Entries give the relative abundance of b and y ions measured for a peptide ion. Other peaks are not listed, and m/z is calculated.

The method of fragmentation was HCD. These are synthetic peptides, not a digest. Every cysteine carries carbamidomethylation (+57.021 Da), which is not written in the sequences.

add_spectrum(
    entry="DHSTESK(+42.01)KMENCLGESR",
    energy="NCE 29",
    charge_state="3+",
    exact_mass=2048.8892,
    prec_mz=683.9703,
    peakList=[
    (175.119, 60, "y1"),
    (253.093, 999, "b2"),
    (262.151, 280, "y2"),
    (340.125, 160, "b3"),
    (391.194, 20, "y3"),
    (441.173, 20, "b4"),
    (448.215, 190, "y4"),
    (543.748, 30, "b9^2"),
    (561.299, 140, "y5"),
    (570.215, 70, "b5"),
    (608.269, 90, "b10^2"),
    (612.279, 110, "y10^2"),
    (657.247, 30, "b6"),
    (665.291, 40, "b11^2"),
    (697.332, 60, "y11^2"),
    (721.330, 160, "y6"),
    (740.848, 120, "y12^2"),
    (805.369, 70, "y13^2"),
    (827.353, 100, "b7"),
    (835.373, 230, "y7"),
    (855.893, 300, "y14^2"),
    (899.409, 789, "y15^2"),
    (964.415, 250, "y8"),
    (1095.456, 290, "y9"),
    (1223.551, 80, "y10")
]
)

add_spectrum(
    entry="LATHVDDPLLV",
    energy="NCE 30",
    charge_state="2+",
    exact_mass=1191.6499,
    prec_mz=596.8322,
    peakList=[
    (118.086, 100, "y1"),
    (185.128, 20, "b2"),
    (231.170, 380, "y2"),
    (376.682, 60, "b7^2"),
    (423.235, 50, "b4"),
    (425.209, 240, "b8^2"),
    (481.751, 70, "b9^2"),
    (522.303, 80, "b5"),
    (538.293, 30, "b10^2"),
    (637.330, 50, "b6"),
    (752.357, 380, "b7"),
    (849.410, 320, "b8"),
    (962.494, 999, "b9"),
    (1075.578, 90, "b10")
]
)

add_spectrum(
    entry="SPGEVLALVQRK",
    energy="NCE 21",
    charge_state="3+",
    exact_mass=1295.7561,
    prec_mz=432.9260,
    peakList=[
    (185.092, 130, "b2"),
    (242.114, 13, "b3"),
    (265.674, 26, "y4^2"),
    (322.216, 39, "y5^2"),
    (357.735, 26, "y6^2"),
    (371.156, 26, "b4"),
    (414.277, 52, "y7^2"),
    (431.272, 78, "y3"),
    (463.811, 91, "y8^2"),
    (470.225, 13, "b5"),
    (528.332, 78, "y9^2"),
    (530.341, 91, "y4"),
    (556.843, 999, "y10^2"),
    (575.833, 13, "b11^2"),
    (583.309, 26, "b6"),
    (605.369, 208, "y11^2"),
    (643.425, 52, "y5"),
    (654.346, 52, "b7"),
    (714.462, 39, "y6"),
    (767.430, 26, "b8"),
    (827.546, 13, "y7")
]
)

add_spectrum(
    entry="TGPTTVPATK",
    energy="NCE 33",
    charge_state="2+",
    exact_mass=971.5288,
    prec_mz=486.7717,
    peakList=[
    (147.113, 80, "y1"),
    (159.076, 130, "b2"),
    (248.160, 130, "y2"),
    (256.129, 70, "b3"),
    (319.198, 30, "y3"),
    (357.177, 20, "b4"),
    (407.737, 659, "y8^2"),
    (416.250, 999, "y4"),
    (436.248, 10, "y9^2"),
    (515.319, 170, "y5"),
    (616.366, 450, "y6"),
    (717.414, 539, "y7"),
    (814.467, 130, "y8"),
    (871.488, 50, "y9")
]
)

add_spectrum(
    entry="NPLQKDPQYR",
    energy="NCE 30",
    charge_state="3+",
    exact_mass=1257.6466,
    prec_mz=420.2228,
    peakList=[
    (175.119, 100, "y1"),
    (282.150, 559, "y4^2"),
    (291.174, 10, "b5^2"),
    (338.182, 270, "y2"),
    (348.687, 60, "b6^2"),
    (397.214, 10, "b7^2"),
    (466.241, 270, "y3"),
    (467.741, 10, "y7^2"),
    (563.294, 999, "y4"),
    (572.809, 50, "y9^2"),
    (581.341, 50, "b5"),
    (678.321, 80, "y5"),
    (696.367, 120, "b6"),
    (806.416, 20, "y6"),
    (921.479, 10, "b8"),
    (934.474, 20, "y7")
]
)

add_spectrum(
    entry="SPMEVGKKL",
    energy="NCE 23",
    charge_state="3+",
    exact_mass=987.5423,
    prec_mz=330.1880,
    peakList=[
    (132.102, 34, "y1"),
    (185.092, 69, "b2"),
    (223.160, 17, "y4^2"),
    (260.197, 86, "y2"),
    (272.694, 86, "y5^2"),
    (337.216, 34, "y6^2"),
    (388.292, 17, "y3"),
    (402.736, 551, "y7^2"),
    (429.231, 17, "b8^2"),
    (445.175, 69, "b4"),
    (445.313, 172, "y4"),
    (451.262, 999, "y8^2"),
    (544.382, 172, "y5"),
    (673.424, 189, "y6"),
    (804.465, 86, "y7")
]
)

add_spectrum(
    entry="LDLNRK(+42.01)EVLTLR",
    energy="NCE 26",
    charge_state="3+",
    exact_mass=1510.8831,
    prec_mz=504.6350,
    peakList=[
    (175.119, 20, "y1"),
    (229.118, 140, "b2"),
    (251.671, 10, "y4^2"),
    (288.203, 20, "y2"),
    (342.202, 20, "b3"),
    (389.251, 130, "y3"),
    (391.730, 30, "b6^2"),
    (456.245, 90, "b4"),
    (502.335, 240, "y4"),
    (505.785, 40, "b8^2"),
    (528.830, 50, "y8^2"),
    (585.851, 300, "y9^2"),
    (601.403, 130, "y5"),
    (612.346, 10, "b5"),
    (642.393, 919, "y10^2"),
    (699.907, 999, "y11^2"),
    (730.446, 40, "y6"),
    (782.452, 20, "b6"),
    (911.495, 50, "b7"),
    (1010.563, 30, "b8")
]
)

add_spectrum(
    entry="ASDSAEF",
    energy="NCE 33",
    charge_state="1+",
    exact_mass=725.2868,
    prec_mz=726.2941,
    peakList=[
    (159.076, 999, "b2"),
    (166.086, 216, "y1"),
    (274.103, 866, "b3"),
    (295.129, 183, "y2"),
    (361.135, 866, "b4"),
    (432.173, 599, "b5"),
    (561.215, 200, "b6")
]
)

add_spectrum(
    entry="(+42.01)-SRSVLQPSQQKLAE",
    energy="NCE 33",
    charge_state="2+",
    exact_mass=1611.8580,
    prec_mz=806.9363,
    peakList=[
    (148.060, 30, "y1"),
    (219.098, 40, "y2"),
    (286.151, 50, "b2"),
    (373.183, 30, "b3"),
    (449.243, 10, "b8^2"),
    (460.277, 100, "y4"),
    (472.251, 120, "b4"),
    (571.314, 30, "y10^2"),
    (577.302, 20, "b10^2"),
    (585.336, 270, "b5"),
    (588.335, 20, "y5"),
    (697.891, 310, "b12^2"),
    (713.394, 999, "b6"),
    (733.410, 90, "b13^2"),
    (742.415, 10, "y13^2"),
    (810.447, 20, "b7"),
    (897.479, 100, "b8"),
    (900.479, 70, "y8"),
    (1025.537, 160, "b9"),
    (1153.596, 180, "b10"),
    (1281.691, 60, "b11")
]
)

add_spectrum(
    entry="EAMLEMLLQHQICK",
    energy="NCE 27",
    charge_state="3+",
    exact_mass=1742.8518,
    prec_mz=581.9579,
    peakList=[
    (147.113, 40, "y1"),
    (201.087, 130, "b2"),
    (307.143, 70, "y2"),
    (332.127, 40, "b3"),
    (343.176, 20, "y5^2"),
    (407.205, 30, "y6^2"),
    (420.228, 30, "y3"),
    (463.747, 110, "y7^2"),
    (520.289, 180, "y8^2"),
    (548.286, 40, "y4"),
    (585.810, 589, "y9^2"),
    (650.331, 999, "y10^2"),
    (685.345, 110, "y5"),
    (706.873, 679, "y11^2"),
    (772.393, 390, "y12^2"),
    (807.912, 40, "y13^2"),
    (813.404, 70, "y6"),
    (926.488, 70, "y7"),
    (1039.572, 30, "y8")
]
)

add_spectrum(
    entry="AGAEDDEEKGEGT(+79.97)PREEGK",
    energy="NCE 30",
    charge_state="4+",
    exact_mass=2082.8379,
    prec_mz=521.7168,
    peakList=[
    (129.066, 360, "b2"),
    (147.113, 50, "y1"),
    (200.103, 90, "b3"),
    (204.134, 150, "y2"),
    (329.146, 30, "b4"),
    (358.190, 999, "y6^2"),
    (509.223, 40, "y13^3"),
    (547.565, 70, "y14^3"),
    (570.240, 80, "y10^2"),
    (585.907, 340, "y15^3"),
    (628.921, 410, "y16^3"),
    (634.288, 70, "y11^2"),
    (652.600, 460, "y17^3"),
    (671.608, 789, "y18^3"),
    (698.809, 40, "y12^2"),
    (715.373, 110, "y6"),
    (763.330, 40, "y13^2"),
    (820.844, 70, "y14^2"),
    (878.357, 160, "y15^2"),
    (942.878, 50, "y16^2")
]
)

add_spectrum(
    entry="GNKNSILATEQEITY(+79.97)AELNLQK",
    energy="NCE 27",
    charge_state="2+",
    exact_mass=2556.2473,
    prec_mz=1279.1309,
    peakList=[
    (275.171, 380, "y2"),
    (300.167, 100, "b3"),
    (388.255, 460, "y3"),
    (414.210, 280, "b4"),
    (501.242, 270, "b5"),
    (502.298, 739, "y4"),
    (614.326, 709, "b6"),
    (727.410, 999, "b7"),
    (744.425, 440, "y6"),
    (798.447, 899, "b8"),
    (815.462, 599, "y7"),
    (899.495, 410, "b9"),
    (1028.537, 480, "b10"),
    (1058.492, 370, "y8"),
    (1142.049, 240, "b20^2"),
    (1156.596, 310, "b11"),
    (1159.539, 669, "y9"),
    (1193.599, 410, "y20^2"),
    (1206.078, 270, "b21^2"),
    (1250.620, 140, "y21^2"),
    (1272.624, 490, "y10"),
    (1285.638, 420, "b12"),
    (1398.722, 420, "b13"),
    (1401.666, 290, "y11"),
    (1499.770, 150, "b14"),
    (1658.767, 160, "y13"),
    (1759.815, 300, "y14"),
    (1830.852, 140, "y15")
]
)

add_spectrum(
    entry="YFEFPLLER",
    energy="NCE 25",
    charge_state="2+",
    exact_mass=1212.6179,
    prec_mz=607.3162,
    peakList=[
    (175.119, 30, "y1"),
    (304.162, 40, "y2"),
    (311.139, 599, "b2"),
    (314.195, 80, "y5^2"),
    (387.729, 40, "y6^2"),
    (417.246, 30, "y3"),
    (440.182, 440, "b3"),
    (525.785, 40, "y8^2"),
    (530.330, 30, "y4"),
    (587.250, 90, "b4"),
    (627.382, 969, "y5"),
    (774.451, 559, "y6"),
    (903.493, 999, "y7"),
    (1050.562, 130, "y8")
]
)